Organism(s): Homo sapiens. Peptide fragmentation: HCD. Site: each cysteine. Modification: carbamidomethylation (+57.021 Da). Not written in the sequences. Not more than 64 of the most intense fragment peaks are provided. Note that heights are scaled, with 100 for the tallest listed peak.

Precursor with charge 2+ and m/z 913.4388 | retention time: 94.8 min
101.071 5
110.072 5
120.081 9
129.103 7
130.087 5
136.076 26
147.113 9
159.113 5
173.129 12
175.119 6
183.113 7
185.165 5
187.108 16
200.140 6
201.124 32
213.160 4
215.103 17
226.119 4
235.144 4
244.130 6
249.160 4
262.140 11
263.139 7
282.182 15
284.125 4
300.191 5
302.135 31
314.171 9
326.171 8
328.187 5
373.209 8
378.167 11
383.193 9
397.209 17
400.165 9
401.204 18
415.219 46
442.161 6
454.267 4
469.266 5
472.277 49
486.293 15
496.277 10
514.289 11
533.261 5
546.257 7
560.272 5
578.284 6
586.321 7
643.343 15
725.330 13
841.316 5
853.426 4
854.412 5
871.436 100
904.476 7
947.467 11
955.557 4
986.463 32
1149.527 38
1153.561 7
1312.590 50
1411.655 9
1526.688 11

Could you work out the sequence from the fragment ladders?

In neutral form, the 2+ precursor at m/z 913.4388 has a mass of 1824.863 Da.

Take water plus a proton (19.018) as the start and read the y series from the C-terminus:
y1 147.113: +128.095 = K
y2 262.140: +115.027 = D
y4 472.277: +210.137 = a gap that fits L/I + P (order open)
y5 586.321: +114.044 = N
y6 643.343: +57.022 = G
y8 871.436: +228.093 = a gap that fits D + L/I, or E + V, or M + P, or N + N (order open)
y9 986.463: +115.027 = D
y10 1149.527: +163.064 = Y
y11 1312.590: +163.063 = Y
y12 1411.655: +99.065 = V
y13 1526.688: +115.033 = D
From the last y ion to the intact peptide (MH+): 299.18 = a gap that fits L/I + W (order open)

b series, read from the N-terminus, starting from a proton (1.007):
b2 201.124: +200.117 = a gap that fits L/I + S, or T + V (order open)
b3 300.191: +99.067 = V
b4 415.219: +115.028 = D
b5 514.289: +99.070 = V

Sequence with mass gaps: <200.117>VDVYYD<228.093>GN<210.137>DK.

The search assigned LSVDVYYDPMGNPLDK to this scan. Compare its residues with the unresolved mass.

The gap of 200.117 is LS, calculated 200.116.
The gap of 228.093 is PM, calculated 228.093.
The gap of 210.137 is PL, calculated 210.137.
Peptide mass: 1824.860 Da (calculated).

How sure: 99%
Interpreted peaks: y1-H2O 129.103, y1-NH3 130.087, Imm-Y 136.076, y1 147.113, int SV-CO 159.113, a2 173.129, b2-H2O 183.113, int SV 187.108, b2 201.124, int VD 215.103, int VY-CO 235.144, y2-H2O 244.130, y2 262.140, int VY 263.139, b3-H2O 282.182, int SVD-H2O 284.125, b3 300.191, int SVD 302.135, int VDV 314.171, int PLD 326.171, int DVY 378.167, b4-H2O 397.209, int PMGN 400.165, int SVDV 401.204, b4 415.219, int YYD 442.161, y4-H2O 454.267, y4 472.277, a5 486.293, b5-H2O 496.277, b5 514.289, y5 586.321, y6 643.343, y8-H2O 853.426, y8-NH3 854.412, y8 871.436, y9 986.463, y10 1149.527, y11 1312.590, y12 1411.655, y13 1526.688